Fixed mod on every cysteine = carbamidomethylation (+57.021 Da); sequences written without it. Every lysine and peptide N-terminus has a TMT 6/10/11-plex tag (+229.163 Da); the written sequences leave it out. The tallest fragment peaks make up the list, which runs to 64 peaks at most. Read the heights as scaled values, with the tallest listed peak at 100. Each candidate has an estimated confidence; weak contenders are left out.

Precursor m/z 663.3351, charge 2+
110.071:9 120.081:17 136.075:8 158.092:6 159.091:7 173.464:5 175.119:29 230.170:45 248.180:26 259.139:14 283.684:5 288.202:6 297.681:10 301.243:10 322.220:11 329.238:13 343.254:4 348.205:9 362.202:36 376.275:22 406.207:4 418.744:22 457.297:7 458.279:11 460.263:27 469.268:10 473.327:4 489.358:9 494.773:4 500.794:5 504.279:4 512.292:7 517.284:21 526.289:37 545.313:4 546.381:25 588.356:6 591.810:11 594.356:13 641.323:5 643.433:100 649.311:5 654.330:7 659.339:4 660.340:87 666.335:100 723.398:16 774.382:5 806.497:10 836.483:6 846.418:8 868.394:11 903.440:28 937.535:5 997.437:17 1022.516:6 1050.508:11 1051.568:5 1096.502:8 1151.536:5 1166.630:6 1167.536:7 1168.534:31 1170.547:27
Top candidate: VESDWGFTR, probability 0.99
Modified residues: only the fixed ones
Monoisotopic mass: 1324.6615 Da
Source protein: ubiquitinyl hydrolase 1 (CTHT_0061210, G0SF90)
Residues the ladder does not order: none
Assignments:
110.071 9 unassigned
120.081 17 immonium F
136.075 8 unassigned
158.092 6 y1-NH3
159.091 7 immonium W
173.464 5 unassigned
175.119 29 y1
230.170 45 cleaved tag
248.180 26 unassigned
259.139 14 y2-NH3
283.684 5 unassigned
288.202 6 unassigned
297.681 10 unassigned
301.243 10 a1
322.220 11 unassigned
329.238 13 b1
343.254 4 unassigned
348.205 9 unassigned
362.202 36 unassigned
376.275 22 unassigned
406.207 4 y3-NH3
418.744 22 unassigned
457.297 7 unassigned
458.279 11 b2
460.263 27 unassigned
469.268 10 unassigned
473.327 4 unassigned
489.358 9 unassigned
494.773 4 unassigned
500.794 5 unassigned
504.279 4 unassigned
512.292 7 unassigned
517.284 21 unassigned
526.289 37 unassigned
545.313 4 b3
546.381 25 unassigned
588.356 6 unassigned
591.810 11 unassigned
594.356 13 unassigned
641.323 5 unassigned
643.433 100 unassigned
649.311 5 y5-NH3
654.330 7 precursor-H2O++
659.339 4 unassigned
660.340 87 b4
666.335 100 y5
723.398 16 unassigned
774.382 5 unassigned
806.497 10 unassigned
836.483 6 unassigned
846.418 8 b5
868.394 11 y7
903.440 28 b6
937.535 5 unassigned
997.437 17 y8
1022.516 6 a7
1050.508 11 b7
1051.568 5 unassigned
1096.502 8 unassigned
1151.536 5 unassigned
1166.630 6 unassigned
1167.536 7 unassigned
1168.534 31 unassigned
1170.547 27 unassigned
Likely interfering peptide: LNHELTNMYPGLK (3+), giving y1 376.275, b2 457.297, y2 489.358, y3 546.381, b3 594.356, y4 643.433, b4 723.398, y5 806.497, b5 836.483, b6 937.535, b7 1051.568

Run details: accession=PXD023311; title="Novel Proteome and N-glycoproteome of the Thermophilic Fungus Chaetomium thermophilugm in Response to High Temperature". The sample was sourced from Thermochaetoides thermophila. Conditions of this sample: strain: CGMCC 3.17990; material: mycelium; medium: CCM medium; time: 3 days growth; temperature: 30, 50 and 55 °C mixed in one TMT set; fraction: 16. Digestion: trypsin. Instrument: Q Exactive Plus (fragmentation by HCD).